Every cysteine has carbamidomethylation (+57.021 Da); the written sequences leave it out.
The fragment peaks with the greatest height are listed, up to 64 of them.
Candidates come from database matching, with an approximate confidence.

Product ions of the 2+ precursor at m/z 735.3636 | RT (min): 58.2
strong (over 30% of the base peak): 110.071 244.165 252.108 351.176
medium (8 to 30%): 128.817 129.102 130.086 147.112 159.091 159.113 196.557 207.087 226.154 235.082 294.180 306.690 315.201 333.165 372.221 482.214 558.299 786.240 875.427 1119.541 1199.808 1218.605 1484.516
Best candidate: HNVMISTEWGAPK 99%
Formula: C65H100N18O19S; Theoretical neutral mass: 1468.7133 Da; Mass error: -0.4 ppm; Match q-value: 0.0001; Species: Sparus aurata
Fragment matches:
- 110.071: imm H
- 129.102: y1-18
- 130.086: y1-17
- 147.112: y1
- 159.091: imm W
- 226.154: y2-18
- 235.082: b2-17
- 244.165: y2
- 252.108: b2
- 315.201: y3
- 333.165: b3-18
- 351.176: b3
- 372.221: y4
- 482.214: b4
- 558.299: y5
- 875.427: y8
- 1119.541: y10
- 1218.605: y11

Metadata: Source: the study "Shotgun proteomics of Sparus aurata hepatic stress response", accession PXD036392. The analysed material came from Sparus aurata. The sample: material: liver; trial: overcrowding; time: 54 days. The proteins were cleaved with trypsin. Source instrument: Q Exactive.